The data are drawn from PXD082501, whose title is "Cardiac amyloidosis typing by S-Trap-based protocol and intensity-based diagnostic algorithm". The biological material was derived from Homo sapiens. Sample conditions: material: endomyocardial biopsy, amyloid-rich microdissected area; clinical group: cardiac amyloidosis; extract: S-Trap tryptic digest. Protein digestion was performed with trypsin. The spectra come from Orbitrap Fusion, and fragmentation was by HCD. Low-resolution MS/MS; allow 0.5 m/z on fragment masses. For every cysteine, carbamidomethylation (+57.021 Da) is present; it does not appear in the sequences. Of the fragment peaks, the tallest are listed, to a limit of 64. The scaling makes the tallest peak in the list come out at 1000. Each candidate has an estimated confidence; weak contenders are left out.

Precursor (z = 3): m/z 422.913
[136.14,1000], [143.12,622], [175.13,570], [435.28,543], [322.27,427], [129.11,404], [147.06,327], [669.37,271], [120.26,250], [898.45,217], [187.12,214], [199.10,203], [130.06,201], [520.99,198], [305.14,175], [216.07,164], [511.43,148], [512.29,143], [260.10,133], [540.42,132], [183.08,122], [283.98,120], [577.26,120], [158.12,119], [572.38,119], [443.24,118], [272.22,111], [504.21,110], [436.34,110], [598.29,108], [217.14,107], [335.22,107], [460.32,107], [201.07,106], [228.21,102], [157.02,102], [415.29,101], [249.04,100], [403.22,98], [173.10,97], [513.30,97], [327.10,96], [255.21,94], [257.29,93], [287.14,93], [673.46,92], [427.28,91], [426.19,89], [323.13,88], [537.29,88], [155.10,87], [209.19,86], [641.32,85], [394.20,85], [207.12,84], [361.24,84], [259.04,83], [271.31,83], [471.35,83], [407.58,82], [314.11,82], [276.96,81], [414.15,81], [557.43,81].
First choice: LLK[Methyl]GNEYIFR
Assignment confidence: tentative, 45%
Other contenders: IIK[Methyl]GNEYIFR, tentative, 45%
Leucine and isoleucine cannot be told apart here.
Precursor neutral mass: 1265.717 Da
Marked peaks, taking the likeliest candidate: 175.13: y1 | 322.27: y2 | 435.28: y3 | 598.29: y4 | 898.45: y7 | 520.99: y8 2+ | 577.26: y9 2+ | 540.42: b5 | 669.37: b6 | 335.22: b6 2+ | 158.12: y1-NH3 | 305.14: y2-NH3 | 209.19: b2-H2O | 136.14: immonium Y | 436.34: y3 isotope